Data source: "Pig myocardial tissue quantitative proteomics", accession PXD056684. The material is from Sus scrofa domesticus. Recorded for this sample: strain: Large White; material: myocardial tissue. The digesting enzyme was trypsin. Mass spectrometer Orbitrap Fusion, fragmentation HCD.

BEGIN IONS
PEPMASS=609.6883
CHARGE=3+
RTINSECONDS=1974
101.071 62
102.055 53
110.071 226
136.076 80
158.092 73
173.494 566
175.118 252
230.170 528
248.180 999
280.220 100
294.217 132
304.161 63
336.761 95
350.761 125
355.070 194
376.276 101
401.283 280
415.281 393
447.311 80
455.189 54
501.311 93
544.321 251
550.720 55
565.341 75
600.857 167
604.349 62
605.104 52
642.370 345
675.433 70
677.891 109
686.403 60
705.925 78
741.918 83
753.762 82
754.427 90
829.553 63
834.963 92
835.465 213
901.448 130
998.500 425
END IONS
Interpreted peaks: y1 at 175.118 | y5 at 544.321 | y10 at 901.448 | y11 at 998.500 | b1(2+) at 294.217 | b2(2+) at 350.761 | b3 at 829.553 | b3(2+) at 415.281 | b9(2+) at 642.370 | b10(2+) at 677.891 | b11(2+) at 741.918 | y1-17 at 158.092 | internal PGGGAD at 455.189 | Imm-Q at 101.071 | Imm-E at 102.055 | cleaved tag at 230.170
Call: (+229.16)-K(+229.16)LEPGGGADAQAVR, almost certain, 99%
Modified residues: a TMT 6/10/11-plex tag on the N-terminus and a TMT 6/10/11-plex tag on K1; Theoretical neutral mass: 1826.0416 Da; Precursor error: +0.8 ppm; Backbone bonds with an ion: 8 of 13; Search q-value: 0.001; Neutral mass: 1826.043 Da; Specificity: one end was not made by the enzyme; Order taken from the database: G5-D9, A12-V13